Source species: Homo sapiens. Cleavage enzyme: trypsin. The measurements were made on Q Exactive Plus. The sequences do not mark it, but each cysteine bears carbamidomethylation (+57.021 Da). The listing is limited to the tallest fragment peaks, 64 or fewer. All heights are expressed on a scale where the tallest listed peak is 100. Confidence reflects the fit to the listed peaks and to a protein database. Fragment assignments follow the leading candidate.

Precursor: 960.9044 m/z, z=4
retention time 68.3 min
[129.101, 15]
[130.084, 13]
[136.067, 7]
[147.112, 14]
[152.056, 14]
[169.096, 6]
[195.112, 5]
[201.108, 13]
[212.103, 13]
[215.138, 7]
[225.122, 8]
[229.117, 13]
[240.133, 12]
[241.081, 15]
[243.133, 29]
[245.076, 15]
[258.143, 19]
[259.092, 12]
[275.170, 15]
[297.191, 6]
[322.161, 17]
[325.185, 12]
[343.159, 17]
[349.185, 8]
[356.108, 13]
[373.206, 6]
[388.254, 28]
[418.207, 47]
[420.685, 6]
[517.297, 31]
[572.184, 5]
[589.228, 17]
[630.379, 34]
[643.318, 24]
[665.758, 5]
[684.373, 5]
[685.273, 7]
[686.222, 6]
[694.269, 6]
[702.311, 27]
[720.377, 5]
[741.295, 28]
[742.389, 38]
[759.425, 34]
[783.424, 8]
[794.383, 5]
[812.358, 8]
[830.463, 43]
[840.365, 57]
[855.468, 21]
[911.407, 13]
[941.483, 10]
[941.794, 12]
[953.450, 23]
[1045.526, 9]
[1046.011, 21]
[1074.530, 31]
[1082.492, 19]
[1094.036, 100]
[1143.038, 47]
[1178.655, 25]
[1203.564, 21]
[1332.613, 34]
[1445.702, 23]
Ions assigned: 129.101 is y1-H2O, 130.084 is y1-NH3, 147.112 is y1, 169.096 is int. AP, 195.112 is int. PP, 215.138 is int. LE-CO, 225.122 is int. LE-H2O, 229.117 is b2, 241.081 is int. EE-H2O, 243.133 is int. LE, 245.076 is int. DE, 258.143 is y2-NH3, 259.092 is int. EE, 275.170 is y2, 325.185 is int. PQV, 343.159 is b3, 349.185 is int. PPPG, 388.254 is y3, 517.297 is y4, 589.228 is b5, 630.379 is y5, 685.273 is b6-NH3, 702.311 is b6, 742.389 is y6-NH3, 759.425 is y6, 830.463 is y7, 941.483 is y8-H2O, 1045.526 is y19-H3PO4²⁺, 1074.530 is y9, 1094.036 is y20-H3PO4²⁺, 1143.038 is y20²⁺, 1203.564 is y10, 1332.613 is y11, 1445.702 is y12
Candidate: VENMDIS(+79.97)DEEEGGAPPPGS(+79.97)PQVLEEDEAELELQK - 99%
Modified residues: phosphorylation on S7 and phosphorylation on S19
Calculated monoisotopic mass: 3839.5897 Da
Error: -0.3 ppm
Matched intensity: 63%
Cleavages seen: 16 of 33
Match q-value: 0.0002
Protein match: U4/U6.U5 tri-snRNP-associated protein 1 (SART1, O43290)
Residues: 468-501
Taxon: Homo sapiens
Neutral mass: 3839.588 Da
Order taken from the database: V1-E2, M4-D5, S7-A14, P15-V22, D26-E27